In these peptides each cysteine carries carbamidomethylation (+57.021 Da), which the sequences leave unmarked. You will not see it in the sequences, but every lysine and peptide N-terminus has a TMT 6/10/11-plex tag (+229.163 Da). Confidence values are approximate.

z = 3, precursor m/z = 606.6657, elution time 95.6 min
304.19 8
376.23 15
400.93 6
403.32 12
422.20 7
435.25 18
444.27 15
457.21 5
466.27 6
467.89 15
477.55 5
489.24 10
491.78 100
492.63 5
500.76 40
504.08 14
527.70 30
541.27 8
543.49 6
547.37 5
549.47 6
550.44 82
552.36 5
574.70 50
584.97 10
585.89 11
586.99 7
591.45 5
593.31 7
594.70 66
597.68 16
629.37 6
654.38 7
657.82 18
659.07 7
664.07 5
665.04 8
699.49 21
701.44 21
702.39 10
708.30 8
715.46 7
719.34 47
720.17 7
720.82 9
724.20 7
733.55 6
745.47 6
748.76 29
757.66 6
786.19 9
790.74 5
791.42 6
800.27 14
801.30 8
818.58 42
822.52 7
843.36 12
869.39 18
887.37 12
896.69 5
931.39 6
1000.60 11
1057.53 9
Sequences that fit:
* ALGDEATLVNTTVER - confident, 99%
Modified residues: only the fixed ones
Monoisotopic mass: 1816.9733 Da
Error: +1.1 ppm
Explained intensity: 51%
Cleavages seen: 8 of 14
Residues the ladder does not order: A1-E5, A6-T7, N10-T11
Annotation: 304.19 [y2], 403.32 [y3], 504.08 [y4], 719.34 [y6], 818.58 [y7], 931.39 [y8], 466.27 [y8 2+], 552.36 [y10 2+], 715.46 [b5], 887.37 [b7], 444.27 [b7 2+], 1000.60 [b8], 500.76 [b8 2+], 550.44 [b9 2+], 657.82 [b11 2+], 708.30 [b12 2+], 822.52 [b14 2+], 869.39 [b7-H2O], 435.25 [b7-H2O 2+], 491.78 [b8-H2O 2+], 699.49 [b12-H2O 2+], 720.17 [y6 M+1]

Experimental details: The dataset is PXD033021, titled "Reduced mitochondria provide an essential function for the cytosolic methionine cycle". This sample is of Paratrimastix pyriformis origin. Cleavage enzyme: trypsin. Recorded with CID fragmentation (instrument: Orbitrap Fusion). Fragment tolerance: 0.5 m/z.